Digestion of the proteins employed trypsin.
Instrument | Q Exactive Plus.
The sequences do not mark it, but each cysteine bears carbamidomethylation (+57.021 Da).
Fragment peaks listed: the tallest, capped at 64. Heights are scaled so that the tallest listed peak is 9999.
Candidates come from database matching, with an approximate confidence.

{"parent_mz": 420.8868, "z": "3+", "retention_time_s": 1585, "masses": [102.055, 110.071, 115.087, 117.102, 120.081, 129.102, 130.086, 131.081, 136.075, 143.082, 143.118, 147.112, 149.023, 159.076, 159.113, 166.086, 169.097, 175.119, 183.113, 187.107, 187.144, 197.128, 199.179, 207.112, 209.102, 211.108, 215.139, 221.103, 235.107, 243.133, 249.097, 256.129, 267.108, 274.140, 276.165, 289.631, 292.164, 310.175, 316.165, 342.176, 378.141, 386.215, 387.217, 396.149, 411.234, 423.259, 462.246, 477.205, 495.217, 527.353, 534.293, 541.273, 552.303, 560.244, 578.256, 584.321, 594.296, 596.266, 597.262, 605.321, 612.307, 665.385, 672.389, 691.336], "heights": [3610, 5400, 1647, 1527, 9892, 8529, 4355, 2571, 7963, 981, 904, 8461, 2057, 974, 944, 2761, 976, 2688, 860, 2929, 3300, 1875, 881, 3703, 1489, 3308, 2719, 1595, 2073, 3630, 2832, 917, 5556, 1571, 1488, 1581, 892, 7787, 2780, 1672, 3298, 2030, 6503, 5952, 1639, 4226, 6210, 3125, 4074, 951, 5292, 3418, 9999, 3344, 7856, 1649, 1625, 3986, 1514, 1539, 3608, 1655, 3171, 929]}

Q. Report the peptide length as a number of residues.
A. The peptide is 10 residues long.

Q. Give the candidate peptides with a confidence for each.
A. EHEVTIELYK - 99%

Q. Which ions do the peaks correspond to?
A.
- y1, 147.112
- y2, 310.175
- y3, 423.259
- y4, 552.303
- y5, 665.385
- b2, 267.108
- b3, 396.149
- b4, 495.217
- b5, 596.266
- y1-H2O, 129.102
- y1-NH3, 130.086
- y2-H2O, 292.164
- y4-H2O, 534.293
- b2-H2O, 249.097
- b3-H2O, 378.141
- b4-H2O, 477.205
- b5-H2O, 578.256
- b5-H2O++, 289.631
- b6-H2O, 691.336
- a1, 102.055
- internal-TI-CO, 187.144
- internal-TI-H2O, 197.128
- internal-TI, 215.139
- internal-IE, 243.133
- immonium H, 110.071
- immonium Y, 136.075

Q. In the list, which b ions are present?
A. b2, b3, b4 and b5.